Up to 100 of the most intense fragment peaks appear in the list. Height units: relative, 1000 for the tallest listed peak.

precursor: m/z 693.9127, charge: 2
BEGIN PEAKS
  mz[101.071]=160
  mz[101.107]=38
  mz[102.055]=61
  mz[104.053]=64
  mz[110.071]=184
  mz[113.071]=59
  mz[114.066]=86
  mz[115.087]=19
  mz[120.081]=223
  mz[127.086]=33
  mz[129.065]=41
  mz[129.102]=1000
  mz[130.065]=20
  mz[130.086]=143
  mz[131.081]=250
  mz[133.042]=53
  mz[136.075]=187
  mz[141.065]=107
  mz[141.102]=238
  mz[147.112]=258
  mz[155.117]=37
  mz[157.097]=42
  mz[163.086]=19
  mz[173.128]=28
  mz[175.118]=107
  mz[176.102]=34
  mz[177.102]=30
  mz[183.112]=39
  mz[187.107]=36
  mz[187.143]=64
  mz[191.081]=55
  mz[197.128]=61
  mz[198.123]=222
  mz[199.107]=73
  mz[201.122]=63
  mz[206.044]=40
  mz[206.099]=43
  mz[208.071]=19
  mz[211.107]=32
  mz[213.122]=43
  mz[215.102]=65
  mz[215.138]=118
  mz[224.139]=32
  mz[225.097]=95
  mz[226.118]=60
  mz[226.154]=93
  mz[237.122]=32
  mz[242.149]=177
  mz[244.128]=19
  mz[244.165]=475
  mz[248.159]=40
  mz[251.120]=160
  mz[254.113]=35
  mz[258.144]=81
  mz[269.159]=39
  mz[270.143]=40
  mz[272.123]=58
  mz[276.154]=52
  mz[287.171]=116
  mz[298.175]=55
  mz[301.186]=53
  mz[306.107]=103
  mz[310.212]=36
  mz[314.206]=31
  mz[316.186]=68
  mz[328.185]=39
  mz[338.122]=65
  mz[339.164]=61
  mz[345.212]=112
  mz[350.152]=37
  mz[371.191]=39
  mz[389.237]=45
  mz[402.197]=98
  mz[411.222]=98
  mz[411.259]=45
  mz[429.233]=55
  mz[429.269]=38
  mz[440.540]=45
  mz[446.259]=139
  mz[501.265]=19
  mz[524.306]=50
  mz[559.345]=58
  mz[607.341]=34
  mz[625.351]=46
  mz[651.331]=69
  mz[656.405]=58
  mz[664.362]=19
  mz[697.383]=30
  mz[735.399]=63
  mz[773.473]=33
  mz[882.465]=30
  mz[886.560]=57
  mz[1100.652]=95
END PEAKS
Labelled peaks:
147.112: y1+ +K
244.165: y2+ +P
345.212: y3+ +T
559.345: y5+ +TL
773.473: y7+ +TI
886.560: y8+ +L
1100.652: y10+ +DV
287.171: b2+ +(cam)-TK
402.197: b3+ +D
501.265: b4+ +V
129.102: y1-H2O+
130.086: y1-NH3+
226.154: y2-H2O+
328.185: y3-NH3+
269.159: b2-H2O+
270.143: b2-NH3+
697.383: b6-H2O+
131.081: a1+
298.175: int TIT-H2O
314.206: int VLT
316.186: int TIT
429.233: int DVLT
429.269: int LTIT
101.107: K immonium
Putative peptide: (cam)-TKDVLTITLTPK
Chance of being right: 0.75
Observed mass: 1385.811 Da

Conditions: This sample is of Rattus norvegicus origin. Enzyme: trypsin.